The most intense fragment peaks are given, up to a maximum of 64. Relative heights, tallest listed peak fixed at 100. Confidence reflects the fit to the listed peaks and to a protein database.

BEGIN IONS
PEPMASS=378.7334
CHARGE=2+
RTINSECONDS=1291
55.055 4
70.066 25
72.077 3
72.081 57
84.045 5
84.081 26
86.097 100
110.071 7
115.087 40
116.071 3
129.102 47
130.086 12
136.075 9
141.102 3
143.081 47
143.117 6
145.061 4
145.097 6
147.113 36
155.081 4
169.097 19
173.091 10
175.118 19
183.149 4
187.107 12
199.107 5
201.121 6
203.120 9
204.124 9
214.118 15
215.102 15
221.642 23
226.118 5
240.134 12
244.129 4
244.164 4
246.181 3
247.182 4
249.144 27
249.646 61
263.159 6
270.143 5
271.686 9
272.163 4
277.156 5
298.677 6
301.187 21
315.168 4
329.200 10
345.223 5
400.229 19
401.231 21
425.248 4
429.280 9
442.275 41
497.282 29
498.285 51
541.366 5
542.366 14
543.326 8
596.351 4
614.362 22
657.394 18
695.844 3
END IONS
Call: VDIKGPK
Conf.: low
Alternative assignments: VDLKGPK [low]
I/L variants: identical fragment masses.
Matched peaks for the leading candidate: 70.066 -> P immonium | 72.081 -> V immonium | 84.081 -> K-NH3 immonium | 86.097 -> L/I immonium | 129.102 -> y1-H2O | 130.086 -> y1-NH3 | 147.113 -> y1 | 187.107 -> a2 | 215.102 -> b2 | 244.164 -> y2 | 271.686 -> y5++ | 301.187 -> y3 | 329.200 -> y6++ | 429.280 -> y4 | 542.366 -> y5 | 657.394 -> y6

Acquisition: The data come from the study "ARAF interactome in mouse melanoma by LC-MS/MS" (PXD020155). Sample source (organism): Mus musculus. Recorded for this sample: strain: NRAS-mutated mouse melanoma cells; material: cultured melanoma cells; medium: HAM F-12 with 10% fetal bovine serum; extract: anti-ARAF immunoprecipitation, on-bead tryptic digest. Proteins were digested with trypsin. The measurements used Q Exactive HF-X as the mass spectrometer and HCD for fragmentation.